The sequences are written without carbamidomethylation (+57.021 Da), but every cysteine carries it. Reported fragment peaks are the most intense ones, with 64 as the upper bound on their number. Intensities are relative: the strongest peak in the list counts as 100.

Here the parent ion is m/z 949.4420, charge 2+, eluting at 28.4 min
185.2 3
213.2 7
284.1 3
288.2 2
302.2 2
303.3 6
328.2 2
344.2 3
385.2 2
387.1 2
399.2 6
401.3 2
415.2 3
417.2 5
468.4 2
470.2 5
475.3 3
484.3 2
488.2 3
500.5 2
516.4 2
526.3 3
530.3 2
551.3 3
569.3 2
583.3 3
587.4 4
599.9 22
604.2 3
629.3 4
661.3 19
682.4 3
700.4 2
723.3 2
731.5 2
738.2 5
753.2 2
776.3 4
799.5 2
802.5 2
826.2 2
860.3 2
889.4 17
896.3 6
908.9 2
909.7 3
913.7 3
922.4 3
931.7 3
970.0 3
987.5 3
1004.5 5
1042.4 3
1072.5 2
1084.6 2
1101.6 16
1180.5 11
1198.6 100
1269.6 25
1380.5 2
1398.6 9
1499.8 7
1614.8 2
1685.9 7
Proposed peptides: {"IVADTEAPPDLDGEGDAGR": 0.99}
Mods: none | Elemental formula: C78H124N22O33 | Calculated monoisotopic mass: 1896.8701 Da | Precursor error: -0.4 ppm | Matched intensity: 75% | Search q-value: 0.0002 | Precursor neutral mass: 1896.869 Da
Peaks accounted for: 303.3 [y3], 475.3 [y5], 604.2 [y6], 661.3 [y7], 776.3 [y8], 889.4 [y9], 1004.5 [y10], 1101.6 [y11], 551.3 [y11^2], 1198.6 [y12], 599.9 [y12^2], 1269.6 [y13], 1398.6 [y14], 1499.8 [y15], 1614.8 [y16], 1685.9 [y17], 213.2 [b2], 284.1 [b3], 399.2 [b4], 629.3 [b6], 700.4 [b7], 587.4 [y6-17], 987.5 [y10-17], 1084.6 [y11-17], 1180.5 [y12-18], 682.4 [b7-18], 185.2 [a2]

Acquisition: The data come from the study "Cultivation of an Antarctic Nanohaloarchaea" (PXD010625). Cleaved with trypsin. The mass spectrometer was Orbitrap Fusion Lumos. MS2 resolution: low (0.5 m/z tolerance).